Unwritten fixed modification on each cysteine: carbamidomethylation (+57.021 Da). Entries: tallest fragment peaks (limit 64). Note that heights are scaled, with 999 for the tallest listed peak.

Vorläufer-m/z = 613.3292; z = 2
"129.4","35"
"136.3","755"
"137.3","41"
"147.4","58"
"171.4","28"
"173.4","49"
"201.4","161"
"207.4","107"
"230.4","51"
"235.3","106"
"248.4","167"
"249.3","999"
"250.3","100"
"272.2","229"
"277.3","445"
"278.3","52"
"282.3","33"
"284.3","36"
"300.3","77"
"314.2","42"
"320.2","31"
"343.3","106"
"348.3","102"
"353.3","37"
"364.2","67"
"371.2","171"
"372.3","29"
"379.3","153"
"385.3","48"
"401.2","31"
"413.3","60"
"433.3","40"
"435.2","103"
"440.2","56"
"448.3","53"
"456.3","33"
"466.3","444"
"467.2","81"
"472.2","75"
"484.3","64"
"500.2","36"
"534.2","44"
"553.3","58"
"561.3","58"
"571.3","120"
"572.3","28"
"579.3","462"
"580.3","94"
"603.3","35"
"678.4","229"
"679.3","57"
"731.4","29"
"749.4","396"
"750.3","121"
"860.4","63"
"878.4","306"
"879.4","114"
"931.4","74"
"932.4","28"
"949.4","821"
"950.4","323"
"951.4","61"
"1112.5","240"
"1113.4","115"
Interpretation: IYAEAVLSMTK [very strong, 99%]
Elemental formula: C55H92N12O17S; Mass error: +1.2 ppm; Cleavages seen: 9 of 10; From protein: Putative nickel-containing superoxide dismutase (NISOD) (Tery_0891, Q117N2); Location: 43-53; Organism: Trichodesmium erythraeum; Measured neutral mass: 1224.644 Da; Order taken from the database: T10-K11
Interpreted peaks: a2 (249.3), y9 (949.4), imm. Y (136.3), y5 (579.3), b2 (277.3), y4 (466.3), y7 (749.4), y9+i (950.4), y8 (878.4), y10 (1112.5), y6 (678.4), y2 (248.4), y3 (379.3), y7+i (750.3), y10+i (1113.4), y8+i (879.4), b3 (348.3), y5+i (580.3), y4+i (467.2), y9-H2O (931.4), y8-H2O (860.4), y5-H2O (561.3), y6+i (679.3), y4-H2O (448.3), a3 (320.2), y7-H2O (731.4)

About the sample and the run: Source organism: Trichodesmium erythraeum IMS101. Sample details: strain: IMS101. Protease: trypsin. Instrument = Orbitrap Fusion. Expect fragment mass errors of up to 0.5 m/z.